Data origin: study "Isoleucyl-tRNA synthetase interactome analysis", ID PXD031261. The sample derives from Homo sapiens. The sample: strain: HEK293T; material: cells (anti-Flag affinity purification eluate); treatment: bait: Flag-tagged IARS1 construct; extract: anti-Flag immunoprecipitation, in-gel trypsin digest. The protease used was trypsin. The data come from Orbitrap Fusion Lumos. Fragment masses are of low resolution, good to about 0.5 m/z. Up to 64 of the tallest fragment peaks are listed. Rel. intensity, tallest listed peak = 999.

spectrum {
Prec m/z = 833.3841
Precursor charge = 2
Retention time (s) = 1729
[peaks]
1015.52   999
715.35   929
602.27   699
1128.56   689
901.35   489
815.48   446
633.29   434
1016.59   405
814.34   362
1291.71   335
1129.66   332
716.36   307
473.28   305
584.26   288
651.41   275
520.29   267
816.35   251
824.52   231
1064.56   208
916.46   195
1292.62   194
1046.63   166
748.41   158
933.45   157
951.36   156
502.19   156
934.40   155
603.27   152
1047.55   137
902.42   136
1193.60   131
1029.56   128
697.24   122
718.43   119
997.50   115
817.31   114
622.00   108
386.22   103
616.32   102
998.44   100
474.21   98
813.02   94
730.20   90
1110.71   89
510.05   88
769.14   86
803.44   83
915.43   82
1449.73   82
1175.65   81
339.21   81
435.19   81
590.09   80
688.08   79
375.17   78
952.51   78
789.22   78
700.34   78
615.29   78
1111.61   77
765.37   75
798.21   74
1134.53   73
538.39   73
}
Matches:
#1 SEGTYLNSVIESHTE: 99%
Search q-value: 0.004 | Protein match: Isoleucine--tRNA ligase, cytoplasmic (IARS1, P41252) | Species: Homo sapiens | Order not shown by the fragments: S1-E2, G3-T4, H13-E15
Assigned peaks: 386.22 is y3, 473.28 is y4, 602.27 is y5, 715.35 is y6, 814.34 is y7, 901.35 is y8, 1015.52 is y9, 1128.56 is y10, 1291.71 is y11, 1449.73 is y13, 375.17 is b4, 538.39 is b5, 651.41 is b6, 765.37 is b7, 951.36 is b9, 1064.56 is b10, 1193.60 is b11, 584.26 is y5-18, 997.50 is y9-18, 688.08 is y12-18^2, 520.29 is b5-18, 633.29 is b6-18, 748.41 is b7-17, 933.45 is b9-18, 1046.63 is b10-18, 1175.65 is b11-18, 700.34 is b13-18^2, 697.24 is y12^2 or y6-18, 824.52 is precursor-18^2, 474.21 is y4+i, 603.27 is y5+i, 716.36 is y6+i, 902.42 is y8+i, 952.51 is b9+i, 1016.59 is y9+i, 1129.66 is y10+i, 1292.62 is y11+i